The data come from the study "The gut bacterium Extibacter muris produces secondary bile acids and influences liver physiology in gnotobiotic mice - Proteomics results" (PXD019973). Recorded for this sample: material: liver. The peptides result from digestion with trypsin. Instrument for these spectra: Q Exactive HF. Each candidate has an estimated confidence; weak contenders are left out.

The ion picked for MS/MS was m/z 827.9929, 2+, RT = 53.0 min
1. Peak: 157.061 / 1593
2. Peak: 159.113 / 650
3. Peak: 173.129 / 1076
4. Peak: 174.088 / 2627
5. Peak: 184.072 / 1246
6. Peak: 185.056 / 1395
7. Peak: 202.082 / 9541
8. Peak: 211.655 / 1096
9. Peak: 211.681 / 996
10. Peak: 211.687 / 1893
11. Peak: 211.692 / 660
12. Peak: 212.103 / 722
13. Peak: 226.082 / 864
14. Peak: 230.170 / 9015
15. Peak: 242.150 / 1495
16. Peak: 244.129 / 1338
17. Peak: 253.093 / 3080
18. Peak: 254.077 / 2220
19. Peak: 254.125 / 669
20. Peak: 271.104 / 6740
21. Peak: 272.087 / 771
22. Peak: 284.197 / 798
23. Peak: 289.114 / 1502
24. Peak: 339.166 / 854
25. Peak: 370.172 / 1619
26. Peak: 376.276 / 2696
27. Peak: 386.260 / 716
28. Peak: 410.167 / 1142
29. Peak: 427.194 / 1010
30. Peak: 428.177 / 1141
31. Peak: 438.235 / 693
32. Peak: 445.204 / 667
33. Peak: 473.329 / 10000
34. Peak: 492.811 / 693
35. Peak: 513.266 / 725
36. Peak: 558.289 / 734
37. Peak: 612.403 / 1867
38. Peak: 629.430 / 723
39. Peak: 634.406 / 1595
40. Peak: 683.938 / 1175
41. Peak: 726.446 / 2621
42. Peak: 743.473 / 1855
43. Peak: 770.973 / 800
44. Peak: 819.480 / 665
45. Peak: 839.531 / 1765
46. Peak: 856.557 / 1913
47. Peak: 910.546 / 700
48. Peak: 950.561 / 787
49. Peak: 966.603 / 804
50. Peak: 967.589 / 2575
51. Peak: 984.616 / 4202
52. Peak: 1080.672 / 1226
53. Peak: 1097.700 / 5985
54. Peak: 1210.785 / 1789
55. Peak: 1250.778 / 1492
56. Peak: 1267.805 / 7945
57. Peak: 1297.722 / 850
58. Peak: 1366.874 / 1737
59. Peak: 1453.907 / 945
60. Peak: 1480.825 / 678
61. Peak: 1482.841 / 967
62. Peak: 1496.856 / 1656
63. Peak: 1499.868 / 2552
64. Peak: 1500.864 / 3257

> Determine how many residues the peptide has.
A total of 13 residues.

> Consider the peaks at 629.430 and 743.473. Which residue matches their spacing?
The gap comes to 114.043. The residue that fits is asparagine (N), residue mass 114.043.

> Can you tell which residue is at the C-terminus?
K, lysine.

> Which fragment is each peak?
376.276 is y1; 473.329 is y2; 629.430 is y3; 743.473 is y4; 856.557 is y5; 984.616 is y6; 492.811 is y6(2+); 1097.700 is y7; 1210.785 is y8; 1267.805 is y9; 634.406 is y9(2+); 1366.874 is y10; 683.938 is y10(2+); 1453.907 is y11; 770.973 is y12(2+); 202.082 is b2; 289.114 is b3; 445.204 is b5; 558.289 is b6; 612.403 is y3-NH3; 726.446 is y4-NH3; 839.531 is y5-NH3; 967.589 is y6-NH3; 1080.672 is y7-NH3; 1250.778 is y9-NH3; 184.072 is b2-H2O; 185.056 is b2-NH3; 271.104 is b3-H2O; 272.087 is b3-NH3; 370.172 is b4-H2O; 427.194 is b5-H2O; 428.177 is b5-NH3; 174.088 is a2; 819.480 is p-NH3(2+); 242.150 is internal-IQ; 244.129 is internal-SVG; 284.197 is internal-GLI; 230.170 is cleaved tag

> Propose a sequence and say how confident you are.
1) NSSVGLIQLNRPK(+229.16) (prob. 99%)